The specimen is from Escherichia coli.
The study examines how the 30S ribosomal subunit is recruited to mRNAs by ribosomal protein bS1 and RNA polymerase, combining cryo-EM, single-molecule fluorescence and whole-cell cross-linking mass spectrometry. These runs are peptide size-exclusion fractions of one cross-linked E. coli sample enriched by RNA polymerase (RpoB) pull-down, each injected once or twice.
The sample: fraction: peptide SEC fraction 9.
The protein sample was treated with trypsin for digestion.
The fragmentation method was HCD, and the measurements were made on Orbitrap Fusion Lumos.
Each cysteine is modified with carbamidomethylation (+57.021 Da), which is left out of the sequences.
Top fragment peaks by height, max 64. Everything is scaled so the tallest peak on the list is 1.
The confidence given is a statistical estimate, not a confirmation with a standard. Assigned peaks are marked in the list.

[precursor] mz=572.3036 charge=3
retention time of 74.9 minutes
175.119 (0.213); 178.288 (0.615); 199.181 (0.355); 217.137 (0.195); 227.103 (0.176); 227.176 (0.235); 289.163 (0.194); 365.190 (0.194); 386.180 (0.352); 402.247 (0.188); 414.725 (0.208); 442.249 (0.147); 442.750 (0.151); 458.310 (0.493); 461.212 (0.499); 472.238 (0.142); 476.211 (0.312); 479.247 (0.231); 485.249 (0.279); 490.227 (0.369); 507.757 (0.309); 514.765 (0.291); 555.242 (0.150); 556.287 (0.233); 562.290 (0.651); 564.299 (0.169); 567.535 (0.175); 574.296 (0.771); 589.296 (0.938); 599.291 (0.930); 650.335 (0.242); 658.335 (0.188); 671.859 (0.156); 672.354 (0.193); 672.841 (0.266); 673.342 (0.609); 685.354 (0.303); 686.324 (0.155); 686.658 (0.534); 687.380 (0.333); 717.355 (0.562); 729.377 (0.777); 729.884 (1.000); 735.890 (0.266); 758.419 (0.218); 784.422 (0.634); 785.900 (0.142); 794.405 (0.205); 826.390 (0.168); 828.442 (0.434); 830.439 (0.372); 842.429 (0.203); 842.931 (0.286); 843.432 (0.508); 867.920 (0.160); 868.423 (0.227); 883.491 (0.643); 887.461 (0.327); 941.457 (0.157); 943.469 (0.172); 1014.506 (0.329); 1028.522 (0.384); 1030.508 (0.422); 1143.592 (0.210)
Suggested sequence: unidentified
Measured neutral mass: 1713.889 Da